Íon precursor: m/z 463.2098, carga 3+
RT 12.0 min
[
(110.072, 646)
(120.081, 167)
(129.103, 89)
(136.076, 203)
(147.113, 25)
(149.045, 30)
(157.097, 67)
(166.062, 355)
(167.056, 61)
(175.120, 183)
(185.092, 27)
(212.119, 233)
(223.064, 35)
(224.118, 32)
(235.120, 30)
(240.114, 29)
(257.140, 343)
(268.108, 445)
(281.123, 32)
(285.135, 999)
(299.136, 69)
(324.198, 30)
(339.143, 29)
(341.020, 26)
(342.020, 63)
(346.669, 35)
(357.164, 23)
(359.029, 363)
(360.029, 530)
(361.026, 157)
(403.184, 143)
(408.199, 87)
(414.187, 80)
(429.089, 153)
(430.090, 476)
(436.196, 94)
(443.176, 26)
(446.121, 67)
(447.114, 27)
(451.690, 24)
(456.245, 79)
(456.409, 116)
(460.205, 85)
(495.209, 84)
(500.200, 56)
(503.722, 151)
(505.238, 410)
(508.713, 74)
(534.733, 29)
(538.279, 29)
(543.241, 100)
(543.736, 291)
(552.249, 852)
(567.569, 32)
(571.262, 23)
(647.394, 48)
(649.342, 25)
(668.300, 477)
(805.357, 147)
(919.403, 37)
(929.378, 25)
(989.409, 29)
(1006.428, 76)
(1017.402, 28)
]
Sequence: FHPSNHYSNER
ID confidence: 0.99
Mods: none; Chemical formula: C60H82N20O19; Mass error: +0.8 ppm; Share of listed intensity explained: 60%; Source protein: Uncharacterized protein (NEZAVI_LOCUS7984, A0A9P0HA78); Residues: 434-444; Protein's organism: Nezara viridula; Neutral mass: 1386.608 Da; Order not shown by the fragments: S8-E10
Annotated peaks:
imm(H)	110.072
imm(F)	120.081
imm(Y)	136.076
PS-CO internal	157.097
y1	175.120
PS internal	185.092
HP internal	235.120
a2	257.140
PSN-H2O internal	281.123
b2	285.135
PSN internal	299.136
SNH internal	339.143
y6(2+)	403.184
y10(3+)	414.187
HPSN internal	436.196
y7-NH3(2+)	451.690
y7(2+)	460.205
y8-NH3(2+)	495.209
y8(2+)	503.722
y4	505.238
y9-H2O(2+)	543.241
y9-NH3(2+)	543.736
y9(2+)	552.249
y5	668.300
y6	805.357
y7	919.403
y8-NH3	989.409
y8	1006.428

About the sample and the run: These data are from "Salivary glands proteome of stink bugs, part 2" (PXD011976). This one is from Nezara viridula. Experimental condition: material: salivary glands; sex and stage: mature female; extract: soluble protein extract, trypsin digest. Peptides were generated by digestion with trypsin. Analysis was carried out on Q Exactive Plus.